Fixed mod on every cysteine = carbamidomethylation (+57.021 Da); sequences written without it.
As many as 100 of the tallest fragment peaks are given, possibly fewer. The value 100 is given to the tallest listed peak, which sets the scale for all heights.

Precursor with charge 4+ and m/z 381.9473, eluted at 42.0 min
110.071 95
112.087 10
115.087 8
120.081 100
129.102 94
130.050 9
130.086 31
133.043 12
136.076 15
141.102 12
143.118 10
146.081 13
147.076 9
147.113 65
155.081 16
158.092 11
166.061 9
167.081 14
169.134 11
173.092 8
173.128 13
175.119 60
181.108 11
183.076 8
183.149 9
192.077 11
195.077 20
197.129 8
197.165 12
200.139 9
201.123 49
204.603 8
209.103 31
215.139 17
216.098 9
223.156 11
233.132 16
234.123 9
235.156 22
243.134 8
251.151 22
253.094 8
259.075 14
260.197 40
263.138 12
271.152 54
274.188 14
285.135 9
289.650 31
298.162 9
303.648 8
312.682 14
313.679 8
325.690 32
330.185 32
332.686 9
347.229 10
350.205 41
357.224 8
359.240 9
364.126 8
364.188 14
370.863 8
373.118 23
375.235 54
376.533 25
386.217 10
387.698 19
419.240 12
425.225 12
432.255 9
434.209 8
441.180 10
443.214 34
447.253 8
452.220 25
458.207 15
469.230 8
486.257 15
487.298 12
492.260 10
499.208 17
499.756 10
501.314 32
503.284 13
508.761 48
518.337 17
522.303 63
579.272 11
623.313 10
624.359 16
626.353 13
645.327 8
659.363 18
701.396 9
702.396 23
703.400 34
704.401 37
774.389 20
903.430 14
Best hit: RNPGEAEFHQALR - confident, 99%
PTMs: none
Molecular formula: C65H101N23O20
Calculated monoisotopic mass: 1523.7593 Da
Intensity explained: 21%
Cleavages seen: 8 of 12
Neutral mass: 1523.760 Da
Peak assignments: 110.071 (imm H); 112.087 (imm R-17); 120.081 (imm F); 158.092 (y1-17); 175.119 (y1); 204.603 (b4-17(2+)); 271.152 (b2); 312.682 (y5(2+)); 359.240 (y3); 386.217 (y6(2+)); 425.225 (b4); 486.257 (y8(2+)); 487.298 (y4); 624.359 (y5)
Probably mixed in: KIEDHFTVR [z=3] - 274.188 (y2); 375.235 (y3); 522.303 (y4); 623.313 (b5); 659.363 (y5); 774.389 (y6); 903.430 (y7)

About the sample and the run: The sample was digested using trypsin. Run on Orbitrap Exploris 480, fragmented with HCD.